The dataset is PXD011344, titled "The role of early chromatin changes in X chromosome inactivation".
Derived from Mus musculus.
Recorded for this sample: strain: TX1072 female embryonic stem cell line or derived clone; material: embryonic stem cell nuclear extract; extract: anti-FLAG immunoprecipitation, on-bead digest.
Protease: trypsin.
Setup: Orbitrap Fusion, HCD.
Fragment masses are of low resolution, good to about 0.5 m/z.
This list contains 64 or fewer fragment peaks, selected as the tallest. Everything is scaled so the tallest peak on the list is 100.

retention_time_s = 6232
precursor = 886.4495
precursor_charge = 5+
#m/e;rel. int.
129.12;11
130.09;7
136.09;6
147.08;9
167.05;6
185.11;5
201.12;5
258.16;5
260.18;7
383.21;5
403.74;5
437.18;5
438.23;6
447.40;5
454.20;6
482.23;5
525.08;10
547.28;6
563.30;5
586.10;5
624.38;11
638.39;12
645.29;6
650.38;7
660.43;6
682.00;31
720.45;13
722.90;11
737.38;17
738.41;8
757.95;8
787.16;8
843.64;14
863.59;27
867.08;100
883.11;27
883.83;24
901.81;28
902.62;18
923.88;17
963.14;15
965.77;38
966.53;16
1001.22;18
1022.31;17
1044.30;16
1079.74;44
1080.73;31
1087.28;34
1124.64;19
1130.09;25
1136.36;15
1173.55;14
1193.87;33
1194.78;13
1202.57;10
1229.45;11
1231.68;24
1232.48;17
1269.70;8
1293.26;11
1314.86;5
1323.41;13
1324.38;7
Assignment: VPGNNAAISSMQEELNKGMADIDIQDDKWRDLNVISSLLK - high
Mods: none; Molecular formula: C189H311N53O65S2; Calculated monoisotopic mass: 4427.2101 Da; Precursor mass error: +0.2 ppm; Share of listed intensity explained: 47%; Bonds covered: 18 of 39; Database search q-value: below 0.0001; Source protein: Rho GTPase-activating protein 21 (Arhgap21, Q6DFV3); Residues: 1179-1218; Observed mass: 4427.211 Da; Order not shown by the fragments: V1-N5, M11-Q12, L15-K17, A20-D21, I22-I24, D26-L32, N33-V34, S36-L38
Matched peaks: 129.12 is y1-H2O | 147.08 is y1 | 260.18 is y2 | 437.18 is y8 2+ | 454.20 is a5 | 482.23 is b5 | 547.28 is y5 | 624.38 is b7 | 660.43 is y6 | 720.45 is b8-NH3 | 737.38 is b8 | 738.41 is b8 M+1 | 863.59 is y22 3+ | 883.11 is prec-H2O 5+ | 901.81 is y15 2+ | 965.77 is y16 2+ | 1001.22 is y26 3+ | 1022.31 is b20 2+ or y17 2+ | 1079.74 is b21 2+ | 1087.28 is y28 3+ | 1136.36 is b22 2+ or y19 2+ | 1173.55 is y30 3+ | 1193.87 is y20 2+ or b23 2+ | 1202.57 is y31 3+ | 1229.45 is y21 2+ | 1231.68 is y32 3+ | 1323.41 is y23 2+